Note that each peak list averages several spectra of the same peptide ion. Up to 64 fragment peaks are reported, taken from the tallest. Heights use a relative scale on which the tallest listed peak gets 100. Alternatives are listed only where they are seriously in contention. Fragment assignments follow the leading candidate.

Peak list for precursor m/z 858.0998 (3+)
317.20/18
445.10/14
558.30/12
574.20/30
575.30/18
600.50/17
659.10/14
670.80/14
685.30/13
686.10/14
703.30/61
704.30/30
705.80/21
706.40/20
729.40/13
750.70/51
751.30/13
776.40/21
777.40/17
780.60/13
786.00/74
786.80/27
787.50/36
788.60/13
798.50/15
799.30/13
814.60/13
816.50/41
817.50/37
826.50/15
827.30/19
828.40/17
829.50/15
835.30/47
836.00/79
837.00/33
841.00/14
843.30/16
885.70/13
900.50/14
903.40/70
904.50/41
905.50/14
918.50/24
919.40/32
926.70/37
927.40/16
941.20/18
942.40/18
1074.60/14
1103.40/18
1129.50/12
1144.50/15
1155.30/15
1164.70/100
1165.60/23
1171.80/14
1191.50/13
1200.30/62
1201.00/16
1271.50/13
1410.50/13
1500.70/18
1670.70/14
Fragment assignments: 317.20 y_3 +AAR, 445.10 y_4 +Q, 574.20 y_5 +E, 703.30 y_6 +E, 903.40 y_8 +SL, 1144.50 y_11 +AAV, 729.40 b_7, 750.70 b_15(2+), 786.00 b_16(2+) +A, 835.30 b_17(2+) +V, 685.30 y_6-H2O, 705.80 b_14-H2O(2+), 826.50 b_17-H2O(2+), 926.70 b_19-H2O(2+), 1155.30 b_23-H2O(2+), 816.50 y_7 or y_16(2+), 704.30 y_6 iso1, 904.50 y_8 iso1
Sequence: VTQQNASLVEEASAAAVSLEEQAAR
Posterior probability: 90%
Explained intensity: 38%
Source protein: Methyl-accepting chemotaxis protein III (trg, P05704)
Location: 491-515
Organism: Escherichia coli
Residues the ladder does not order: V1-S7, L8-A14, S18-L19, A23-R25

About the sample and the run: The specimen is from Escherichia coli. Ions fragmented via CID. Fragment m/z values are accurate only to about 0.5.